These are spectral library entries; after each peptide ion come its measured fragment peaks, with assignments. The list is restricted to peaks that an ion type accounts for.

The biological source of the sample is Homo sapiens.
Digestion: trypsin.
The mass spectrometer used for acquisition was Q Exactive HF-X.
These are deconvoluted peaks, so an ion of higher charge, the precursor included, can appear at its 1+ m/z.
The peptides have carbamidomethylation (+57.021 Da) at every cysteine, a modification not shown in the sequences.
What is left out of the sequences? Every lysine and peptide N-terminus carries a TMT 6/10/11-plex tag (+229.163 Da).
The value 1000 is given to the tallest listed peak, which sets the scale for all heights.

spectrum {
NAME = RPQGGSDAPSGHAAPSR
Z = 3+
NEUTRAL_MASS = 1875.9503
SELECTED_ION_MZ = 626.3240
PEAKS
110.072 : 196 (immonium H)
145.061 : 12 (internal GS)
175.119 : 62 (y1)
326.193 : 13 (b4-NH3 2+)
342.179 : 77 (y3-NH3)
359.205 : 108 (y3)
386.272 : 39 (b1)
430.242 : 116 (y4)
501.279 : 190 (y5)
521.248 : 40 (internal PSGHAA)
638.339 : 104 (y6)
695.357 : 16 (y7)
782.393 : 83 (y8)
861.426 : 32 (y9-H2O)
879.445 : 213 (y9)
910.463 : 59 (b7-NH3)
927.488 : 1000 (b7)
950.484 : 95 (y10)
951.488 : 99 (y10 isotope)
998.524 : 97 (b8)
1239.630 : 150 (b11)
1348.694 : 93 (a12)
1376.690 : 127 (b12)
}
Reliability: confident

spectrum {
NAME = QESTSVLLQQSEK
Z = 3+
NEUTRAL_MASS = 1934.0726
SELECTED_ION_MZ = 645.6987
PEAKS
101.071 : 124 (immonium Q)
230.170 : 929 (whole tag)
242.150 : 128 (internal LQ)
257.125 : 48 (internal QQ)
358.229 : 130 (b1)
376.276 : 655 (y1)
487.309 : 90 (y2-H2O)
505.319 : 353 (y2)
574.305 : 117 (b3)
574.341 : 42 (y3-H2O)
592.351 : 863 (y3)
657.342 : 63 (b4-H2O)
675.352 : 160 (b4)
702.400 : 167 (y4-H2O)
703.383 : 187 (y4-NH3)
720.411 : 373 (y4)
734.388 : 68 (a5)
744.374 : 717 (b5-H2O)
762.385 : 782 (b5)
830.460 : 178 (y5-H2O)
831.443 : 227 (y5-NH3)
833.458 : 187 (a6)
843.444 : 415 (b6-H2O)
848.469 : 208 (y5)
861.454 : 1000 (b6)
946.546 : 53 (a7)
961.554 : 67 (y6)
974.538 : 682 (b7)
1087.620 : 101 (b8)
}
Reliability: confident

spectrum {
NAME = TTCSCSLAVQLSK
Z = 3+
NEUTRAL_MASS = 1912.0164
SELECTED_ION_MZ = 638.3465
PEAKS
101.071 : 88 (immonium Q)
133.043 : 117 (immonium C(cam))
173.128 : 85 (internal SL-CO)
201.123 : 63 (internal SL)
228.134 : 95 (internal VQ)
230.170 : 673 (whole tag)
331.218 : 60 (b1)
376.276 : 530 (y1)
432.266 : 74 (b2)
463.308 : 1000 (y2)
564.301 : 56 (a3)
576.392 : 536 (y3)
592.296 : 236 (b3)
679.328 : 345 (b4)
686.440 : 141 (y4-H2O)
687.423 : 163 (y4-NH3)
704.451 : 343 (y4)
803.520 : 121 (y5)
811.364 : 55 (a5)
839.359 : 164 (b5)
874.557 : 60 (y6)
898.396 : 94 (a6)
908.380 : 433 (b6-H2O)
926.391 : 506 (b6)
1011.480 : 80 (a7)
1021.463 : 113 (b7-H2O)
1039.475 : 192 (b7)
1110.512 : 287 (b8)
1209.578 : 50 (b9)
}
Reliability: confident

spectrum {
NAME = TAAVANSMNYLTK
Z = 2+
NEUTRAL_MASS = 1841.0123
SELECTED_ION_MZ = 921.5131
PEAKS
136.076 : 54 (immonium Y)
230.170 : 827 (whole tag)
303.223 : 67 (a1)
331.217 : 254 (b1)
374.259 : 72 (a2)
376.275 : 409 (y1)
384.245 : 28 (b2-H2O)
402.255 : 262 (b2)
445.296 : 85 (a3)
473.292 : 527 (b3)
477.323 : 309 (y2)
544.366 : 46 (a4)
572.360 : 353 (b4)
590.407 : 194 (y3)
643.398 : 175 (b5)
753.471 : 119 (y4)
757.441 : 132 (b6)
844.474 : 114 (b7)
850.483 : 30 (y5-NH3)
867.513 : 104 (y5)
912.513 : 52 (parent-H2O 2+)
975.512 : 42 (b8)
998.552 : 78 (y6)
1085.587 : 92 (y7)
1089.555 : 109 (b9)
1199.630 : 107 (y8)
1252.621 : 102 (b10)
1270.666 : 167 (y9)
1365.699 : 48 (b11)
1369.730 : 61 (y10)
1440.771 : 55 (y11)
1511.807 : 44 (y12)
1842.018 : 1000 (parent)
}
Reliability: confident